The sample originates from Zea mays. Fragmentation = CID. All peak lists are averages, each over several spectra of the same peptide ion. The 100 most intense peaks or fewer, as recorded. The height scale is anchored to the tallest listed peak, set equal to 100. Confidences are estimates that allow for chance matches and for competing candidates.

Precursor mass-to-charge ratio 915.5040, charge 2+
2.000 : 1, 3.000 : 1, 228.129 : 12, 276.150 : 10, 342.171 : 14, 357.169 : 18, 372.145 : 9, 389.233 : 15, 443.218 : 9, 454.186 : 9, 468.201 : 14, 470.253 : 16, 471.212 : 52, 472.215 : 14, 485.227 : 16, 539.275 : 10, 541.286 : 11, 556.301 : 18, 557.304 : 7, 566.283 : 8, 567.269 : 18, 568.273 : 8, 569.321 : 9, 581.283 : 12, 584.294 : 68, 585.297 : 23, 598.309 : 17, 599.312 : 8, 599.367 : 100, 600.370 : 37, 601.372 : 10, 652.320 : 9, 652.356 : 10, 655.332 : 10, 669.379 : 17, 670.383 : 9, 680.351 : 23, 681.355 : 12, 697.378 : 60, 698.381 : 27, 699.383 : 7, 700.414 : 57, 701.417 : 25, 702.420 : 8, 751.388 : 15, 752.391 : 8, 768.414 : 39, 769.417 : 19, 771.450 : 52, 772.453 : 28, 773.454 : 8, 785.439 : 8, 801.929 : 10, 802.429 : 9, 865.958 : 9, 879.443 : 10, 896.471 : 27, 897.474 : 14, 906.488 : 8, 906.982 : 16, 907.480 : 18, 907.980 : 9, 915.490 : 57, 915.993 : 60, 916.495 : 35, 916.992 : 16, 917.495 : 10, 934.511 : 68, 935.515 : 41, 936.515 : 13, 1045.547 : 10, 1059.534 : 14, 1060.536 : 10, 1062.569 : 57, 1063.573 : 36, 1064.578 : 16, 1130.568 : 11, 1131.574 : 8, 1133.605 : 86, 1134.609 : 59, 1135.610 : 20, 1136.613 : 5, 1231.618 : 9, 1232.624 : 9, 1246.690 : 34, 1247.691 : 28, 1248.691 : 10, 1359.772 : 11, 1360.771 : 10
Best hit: VQNELLAQYATPLLEK
Estimated probability: 0.99
Chemical formula: C83H136N20O26
Monoisotopic mass: 1828.9935 Da
Share of listed intensity explained: 93%
What each peak is: 228.129 (b2); 276.150 (y2); 342.171 (b3); 357.169 (int NEL); 372.145 (int QNE); 389.233 (y3); 443.218 (a4); 454.186 (b4-17); 470.253 (int NELL); 471.212 (b4); 472.215 (b4 13C); 485.227 (int QNEL); 556.301 (a5); 557.304 (a5 13C); 566.283 (b5-18); 567.269 (b5-17); 568.273 (b5-17 13C); 584.294 (b5); 585.297 (b5 13C); 599.367 (y5); 600.370 (y5 13C); 601.372 (y5 13C2); 669.379 (a6); 670.383 (a6 13C); 680.351 (b6-17); 681.355 (b6-17 13C); 697.378 (b6); 698.381 (b6 13C); 699.383 (b6 13C2); 700.414 (y6); 701.417 (y6 13C); 702.420 (y6 13C2); 751.388 (b7-17); 752.391 (b7-17 13C); 768.414 (b7); 769.417 (b7 13C); 771.450 (y7); 772.453 (y7 13C); 773.454 (y7 13C2); 801.929 (y14^2+); 802.429 (y14^2+ 13C); 865.958 (y15^2+); 879.443 (b8-17); 896.471 (b8); 897.474 (b8 13C); 906.488 (p-18^2+); 906.982 (p-17^2+); 907.480 (p-17^2+ 13C); 907.980 (p-17^2+ 13C2); 915.490 (p^2+); 915.993 (p^2+ 13C); 916.495 (p^2+ 13C2); 916.992 (p^2+ 13C3); 934.511 (y8); 935.515 (y8 13C); 936.515 (y8 13C2); 1045.547 (y9-17); 1059.534 (b9); 1060.536 (b9 13C); 1062.569 (y9); 1063.573 (y9 13C); 1064.578 (y9 13C2); 1130.568 (b10); 1131.574 (b10 13C); 1133.605 (y10); 1134.609 (y10 13C); 1135.610 (y10 13C2); 1136.613 (y10 13C3); 1231.618 (b11); 1232.624 (b11 13C); 1246.690 (y11); 1247.691 (y11 13C); 1248.691 (y11 13C2); 1359.772 (y12); 1360.771 (y12 13C)